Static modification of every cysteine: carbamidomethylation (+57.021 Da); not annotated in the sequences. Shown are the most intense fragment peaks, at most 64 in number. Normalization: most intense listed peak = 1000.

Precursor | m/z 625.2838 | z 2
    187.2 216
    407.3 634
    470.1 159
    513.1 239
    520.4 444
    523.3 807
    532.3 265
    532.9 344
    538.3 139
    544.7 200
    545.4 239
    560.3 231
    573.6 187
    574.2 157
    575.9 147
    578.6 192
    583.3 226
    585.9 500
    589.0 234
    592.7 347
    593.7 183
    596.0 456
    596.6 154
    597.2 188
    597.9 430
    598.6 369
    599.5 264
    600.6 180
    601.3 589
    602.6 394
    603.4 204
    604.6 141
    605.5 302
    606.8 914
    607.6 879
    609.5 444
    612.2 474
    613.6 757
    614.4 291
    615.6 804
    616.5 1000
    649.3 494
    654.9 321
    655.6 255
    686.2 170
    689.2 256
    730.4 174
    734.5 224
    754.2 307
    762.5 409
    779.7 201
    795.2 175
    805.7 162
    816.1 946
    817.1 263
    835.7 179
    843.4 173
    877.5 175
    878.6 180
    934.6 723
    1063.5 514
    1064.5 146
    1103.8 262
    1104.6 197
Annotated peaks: 407.3 [y3 +MEK], 520.4 [y4 +L], 649.3 [y5 +E], 762.5 [y6 +I], 877.5 [y7 +D], 934.6 [y8 +G], 1063.5 [y9 +E], 532.3 [y9 2+], 187.2 [b2 +GQ(+0.98)], 601.3 [b6], 730.4 [b7 +E], 843.4 [b8 +L], 470.1 [b5-H2O], 583.3 [b6-H2O], 616.5 [p-H2O 2+], 1064.5 [y9 13C]
Assignment: GQ(+0.98)EGDIELMEK
How sure: firm, 98%
Modified residues: deamidation on Q2
Chemical formula: C51H84N12O22S
Mass error: -1.1 ppm
Backbone bonds with an ion: 7 of 10
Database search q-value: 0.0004
Neutral mass: 1248.553 Da
Residues whose order the peaks leave open: G1-Q2, M9-K11

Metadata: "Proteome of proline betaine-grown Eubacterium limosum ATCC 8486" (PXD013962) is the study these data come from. Biological source: Eubacterium limosum. The sample: strain: ATCC 8486; material: cells; medium: defined medium with 50 mM proline betaine; treatment: growth substrate proline betaine. Digest: trypsin. The measurements were made on Orbitrap Fusion. Expect fragment mass errors of up to 0.5 m/z.